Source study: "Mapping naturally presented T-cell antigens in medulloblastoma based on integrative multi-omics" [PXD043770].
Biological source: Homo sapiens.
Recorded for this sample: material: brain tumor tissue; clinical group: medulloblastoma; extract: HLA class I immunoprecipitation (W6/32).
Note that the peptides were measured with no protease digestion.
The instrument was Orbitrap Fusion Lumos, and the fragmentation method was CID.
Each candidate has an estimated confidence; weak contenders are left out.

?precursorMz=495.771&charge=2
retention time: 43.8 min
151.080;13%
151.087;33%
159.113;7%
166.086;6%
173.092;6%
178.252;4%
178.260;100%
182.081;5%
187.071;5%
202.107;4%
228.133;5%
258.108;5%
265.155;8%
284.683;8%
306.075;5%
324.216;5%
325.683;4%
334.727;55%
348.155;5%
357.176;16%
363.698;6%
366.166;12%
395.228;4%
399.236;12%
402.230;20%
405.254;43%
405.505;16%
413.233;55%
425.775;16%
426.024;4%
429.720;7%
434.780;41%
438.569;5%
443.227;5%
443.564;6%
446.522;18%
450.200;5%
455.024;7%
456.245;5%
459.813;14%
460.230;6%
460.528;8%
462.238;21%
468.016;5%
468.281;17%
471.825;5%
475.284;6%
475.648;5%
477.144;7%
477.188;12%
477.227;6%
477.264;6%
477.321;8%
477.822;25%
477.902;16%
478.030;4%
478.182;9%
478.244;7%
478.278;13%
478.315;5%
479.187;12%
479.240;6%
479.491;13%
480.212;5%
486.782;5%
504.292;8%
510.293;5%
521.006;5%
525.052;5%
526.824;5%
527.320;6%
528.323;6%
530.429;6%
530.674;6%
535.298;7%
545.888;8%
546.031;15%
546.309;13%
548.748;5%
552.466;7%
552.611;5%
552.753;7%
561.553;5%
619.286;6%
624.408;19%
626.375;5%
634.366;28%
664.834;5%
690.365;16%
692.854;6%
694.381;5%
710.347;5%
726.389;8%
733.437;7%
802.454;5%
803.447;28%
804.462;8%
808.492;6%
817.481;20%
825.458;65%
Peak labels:
m/z 166.086: y1
m/z 265.155: y2
m/z 535.298: y4
m/z 634.366: y5
m/z 733.437: y6
m/z 187.071: b2
m/z 258.108: b3
m/z 357.176: b4
m/z 456.245: b5
m/z 726.389: b7
m/z 363.698: b7 2+
m/z 825.458: b8
m/z 413.233: b8 2+
Proposed peptide: GEAVVNRVF, probability 0.99
PTMs: none
Theoretical neutral mass: 989.5294 Da
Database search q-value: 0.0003
Source protein: Proteasome subunit beta type-9 (PSMB9, P28065)
Organism: Homo sapiens
Neutral mass: 989.527 Da